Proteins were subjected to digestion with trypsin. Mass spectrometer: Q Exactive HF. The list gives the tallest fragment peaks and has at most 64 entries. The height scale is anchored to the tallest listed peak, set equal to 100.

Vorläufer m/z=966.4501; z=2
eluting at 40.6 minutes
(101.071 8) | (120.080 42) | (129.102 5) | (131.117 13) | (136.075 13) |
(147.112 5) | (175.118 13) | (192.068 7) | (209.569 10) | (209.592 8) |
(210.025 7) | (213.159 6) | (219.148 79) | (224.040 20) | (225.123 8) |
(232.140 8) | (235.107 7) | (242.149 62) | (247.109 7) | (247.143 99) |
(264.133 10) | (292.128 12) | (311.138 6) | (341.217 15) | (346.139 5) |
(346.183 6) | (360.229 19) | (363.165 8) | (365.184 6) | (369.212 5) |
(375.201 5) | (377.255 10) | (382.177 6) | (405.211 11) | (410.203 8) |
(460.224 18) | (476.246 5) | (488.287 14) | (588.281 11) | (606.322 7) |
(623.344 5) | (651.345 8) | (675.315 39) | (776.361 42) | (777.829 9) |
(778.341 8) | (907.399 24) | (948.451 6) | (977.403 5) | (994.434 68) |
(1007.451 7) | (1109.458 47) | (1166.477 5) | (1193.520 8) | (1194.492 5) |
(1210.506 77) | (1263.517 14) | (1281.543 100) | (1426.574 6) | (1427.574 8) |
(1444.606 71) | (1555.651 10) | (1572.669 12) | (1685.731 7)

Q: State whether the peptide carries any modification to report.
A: No, none to report.

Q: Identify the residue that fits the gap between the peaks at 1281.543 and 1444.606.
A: The residue mass of tyrosine (Y) is 163.063, which matches the gap of 163.063.

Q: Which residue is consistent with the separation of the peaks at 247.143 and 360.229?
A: The residue matching the gap of 113.086 is leucine or isoleucine (L/I), residue mass 113.084.

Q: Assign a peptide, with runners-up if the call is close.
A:
#1 FVLQYATDSMTSQNNGR	99%

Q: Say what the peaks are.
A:
| m/z | ion |
|---|---|
| 101.071 | imm(Q) |
| 120.080 | imm(F) |
| 136.075 | imm(Y) |
| 175.118 | y1 |
| 213.159 | int. VL |
| 219.148 | a2 |
| 232.140 | y2 |
| 235.107 | int. YA |
| 242.149 | int. LQ |
| 247.143 | b2 |
| 264.133 | int. QY-CO |
| 292.128 | int. QY |
| 341.217 | int. VLQ |
| 346.183 | y3 |
| 360.229 | b3 |
| 363.165 | int. QYA |
| 405.211 | int. LQY |
| 460.224 | y4 |
| 476.246 | int. LQYA |
| 488.287 | b4 |
| 588.281 | y5 |
| 651.345 | b5 |
| 675.315 | y6 |
| 776.361 | y7 |
| 777.829 | y14-H2O^2 |
| 907.399 | y8 |
| 977.403 | y9-NH3 |
| 994.434 | y9 |
| 1109.458 | y10 |
| 1210.506 | y11 |
| 1281.543 | y12 |
| 1427.574 | y13-NH3 |
| 1444.606 | y13 |
| 1555.651 | y14-NH3 |
| 1572.669 | y14 |